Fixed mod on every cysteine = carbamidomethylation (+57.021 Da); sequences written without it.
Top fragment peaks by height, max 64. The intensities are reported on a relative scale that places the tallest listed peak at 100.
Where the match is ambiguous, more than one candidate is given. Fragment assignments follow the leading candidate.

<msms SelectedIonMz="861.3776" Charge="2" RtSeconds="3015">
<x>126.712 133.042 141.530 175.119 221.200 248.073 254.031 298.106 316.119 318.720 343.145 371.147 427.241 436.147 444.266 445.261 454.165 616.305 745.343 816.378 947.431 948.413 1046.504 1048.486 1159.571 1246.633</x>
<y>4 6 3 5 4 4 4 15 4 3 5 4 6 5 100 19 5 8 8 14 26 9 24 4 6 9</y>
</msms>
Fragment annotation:
  947.431 y9+
  1046.504 y10+
  298.106 b3-H2O+
  816.378 y8+
  1246.633 y12+
  616.305 y6+
  745.343 y7+
  1159.571 y11+
  133.042 imm C(cam)
  175.119 y1+
  316.119 b3+
Rank 1: EADCSIVMAEGDPATR
Confidence in the match: almost certain
PTMs: only the fixed ones
Molecular formula: C68H112N20O28S2
Theoretical neutral mass: 1720.7396 Da
Error: +0.6 ppm
Intensity explained: 41%
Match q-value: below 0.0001
Protein: Probable cation-transporting ATPase exp7 (exp7, P35597)
Position in protein: 542-557
Species: Streptococcus pneumoniae
Observed mass: 1720.741 Da

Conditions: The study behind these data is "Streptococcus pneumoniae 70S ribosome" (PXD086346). Material from Streptococcus pneumoniae TIGR4 was analysed. The study checks for ribosomal protein bL27 and its N-terminal processing in purified 70S ribosomes of Streptococcus pneumoniae. Ribosomes from wild-type TIGR4 are compared with those from a TIGR4 mutant lacking the Prp protease, one run each. Sample details: strain: TIGR4; material: purified 70S ribosome; genotype: wild type; extract: in-gel trypsin digest, three gel slices. For digestion, trypsin was used. Instrument = Q Exactive HF.